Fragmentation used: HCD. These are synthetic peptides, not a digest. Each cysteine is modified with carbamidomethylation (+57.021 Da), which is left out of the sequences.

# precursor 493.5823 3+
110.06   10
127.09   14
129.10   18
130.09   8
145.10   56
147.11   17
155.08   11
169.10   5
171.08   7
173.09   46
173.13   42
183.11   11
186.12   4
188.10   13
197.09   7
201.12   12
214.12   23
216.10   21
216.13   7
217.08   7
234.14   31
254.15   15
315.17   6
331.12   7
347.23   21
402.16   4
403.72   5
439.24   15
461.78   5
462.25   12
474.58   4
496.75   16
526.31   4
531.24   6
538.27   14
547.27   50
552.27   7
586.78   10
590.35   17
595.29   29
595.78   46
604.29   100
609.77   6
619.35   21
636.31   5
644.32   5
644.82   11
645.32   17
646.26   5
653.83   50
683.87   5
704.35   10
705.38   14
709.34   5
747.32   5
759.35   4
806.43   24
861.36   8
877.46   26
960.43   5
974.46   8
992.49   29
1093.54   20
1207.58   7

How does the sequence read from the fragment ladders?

The precursor is at m/z 493.5823, its charge is 3+, and its neutral mass is 1477.725 Da.

From the C-terminus, the y series, with water plus one proton (19.018) as its origin:
y1 147.11: +128.09 = K
y2 234.14: +87.03 = S
y3 347.23: +113.09 = L/I
y4 462.25: +115.02 = D
y5 590.35: +128.10 = K
y6 705.38: +115.03 = D
y7 806.43: +101.05 = T
y8 877.46: +71.03 = A
y9 992.49: +115.03 = D
y10 1093.54: +101.05 = T
y11 1207.58: +114.04 = N
Whole peptide (MH+) minus the last y ion: 271.15 = an unresolved gap

Putting the steps together: [271.15 Da]NTDATDKDLSK. This is not a full sequence. Each L may be isoleucine.

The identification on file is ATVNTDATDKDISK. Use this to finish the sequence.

271.15 = ATV (calculated 271.153)
The whole peptide comes to 1477.726 Da, against 1477.725 measured.

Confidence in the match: confident, 99%
Ion assignments:
* 147.11 = y1
* 234.14 = y2
* 347.23 = y3
* 462.25 = y4
* 590.35 = y5
* 705.38 = y6
* 806.43 = y7
* 403.72 = y7++
* 877.46 = y8
* 439.24 = y8++
* 992.49 = y9
* 496.75 = y9++
* 1093.54 = y10
* 547.27 = y10++
* 1207.58 = y11
* 604.29 = y11++
* 653.83 = y12++
* 704.35 = y13++
* 173.09 = b2
* 129.10 = y1-H2O
* 130.09 = y1-NH3
* 216.13 = y2-H2O
* 538.27 = y10-H2O++
* 595.29 = y11-H2O++
* 595.78 = y11-NH3++
* 644.82 = y12-H2O++
* 645.32 = y12-NH3++
* 155.08 = b2-H2O
* 254.15 = b3-H2O
* 145.10 = a2
* 173.13 = int(TV-CO)
* 183.11 = int(TV-H2O)
* 186.12 = int(VN-CO)
* 188.10 = int(NT-CO)
* 201.12 = int(TV)
* 214.12 = int(VN)
* 216.10 = int(NT)
* 217.08 = int(TD)
* 315.17 = int(TVN)
* 331.12 = int(NTD)
* 402.16 = int(NTDA)